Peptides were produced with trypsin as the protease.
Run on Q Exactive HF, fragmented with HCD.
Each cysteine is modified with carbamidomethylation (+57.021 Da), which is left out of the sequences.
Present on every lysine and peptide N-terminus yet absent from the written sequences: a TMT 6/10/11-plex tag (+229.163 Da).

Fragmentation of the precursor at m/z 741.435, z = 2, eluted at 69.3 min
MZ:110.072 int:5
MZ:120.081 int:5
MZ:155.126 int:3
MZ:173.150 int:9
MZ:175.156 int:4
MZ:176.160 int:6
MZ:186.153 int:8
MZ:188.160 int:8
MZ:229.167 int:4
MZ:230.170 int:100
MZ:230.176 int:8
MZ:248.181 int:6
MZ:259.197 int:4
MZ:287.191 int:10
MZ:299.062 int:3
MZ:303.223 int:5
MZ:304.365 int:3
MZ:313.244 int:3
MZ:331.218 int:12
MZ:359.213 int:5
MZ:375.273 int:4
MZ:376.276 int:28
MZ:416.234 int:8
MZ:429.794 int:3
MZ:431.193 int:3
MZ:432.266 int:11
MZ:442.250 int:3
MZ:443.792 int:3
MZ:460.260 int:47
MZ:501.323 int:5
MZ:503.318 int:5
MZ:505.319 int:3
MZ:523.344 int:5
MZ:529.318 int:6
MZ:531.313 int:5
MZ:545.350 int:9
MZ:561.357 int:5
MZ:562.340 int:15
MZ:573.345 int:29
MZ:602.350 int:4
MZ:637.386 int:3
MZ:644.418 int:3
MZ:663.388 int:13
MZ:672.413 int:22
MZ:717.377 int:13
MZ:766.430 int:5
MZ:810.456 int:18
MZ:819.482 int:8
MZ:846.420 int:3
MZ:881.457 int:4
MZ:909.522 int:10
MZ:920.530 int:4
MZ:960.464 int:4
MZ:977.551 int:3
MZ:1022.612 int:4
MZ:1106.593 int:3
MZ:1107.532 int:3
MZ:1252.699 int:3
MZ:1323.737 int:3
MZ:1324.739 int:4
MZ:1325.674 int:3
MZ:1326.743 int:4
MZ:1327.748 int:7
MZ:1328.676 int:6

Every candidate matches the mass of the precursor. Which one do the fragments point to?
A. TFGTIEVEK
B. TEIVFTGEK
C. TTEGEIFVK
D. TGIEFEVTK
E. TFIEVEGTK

TEIVFTGEK, listed as B. b and y ions that find a matching peak: 5 for A, 15 for B, 4 for C, 4 for D and 5 for E.

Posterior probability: 99%
Ion assignments:
| m/z | ion |
|---|---|
| 376.276 | y1 |
| 505.319 | y2 |
| 562.340 | y3 |
| 663.388 | y4 |
| 810.456 | y5 |
| 909.522 | y6 |
| 1022.612 | y7 |
| 331.218 | b1 |
| 460.260 | b2 |
| 573.345 | b3 |
| 672.413 | b4 |
| 819.482 | b5 |
| 920.530 | b6 |
| 977.551 | b7 |
| 1106.593 | b8 |
| 442.250 | b2-18 |
| 303.223 | a1 |
| 432.266 | a2 |
| 545.350 | a3 |
| 644.418 | a4 |
| 120.081 | F immonium |
| 230.170 | tag ion |
Likely also present: GPFADENFK/2 at m/z 741.90, with y2 523.344, b3 531.313, b4 602.350, y3 637.386, b5 717.377, y4 766.430, b6 846.420, y5 881.457, b7 960.464, b8 1107.532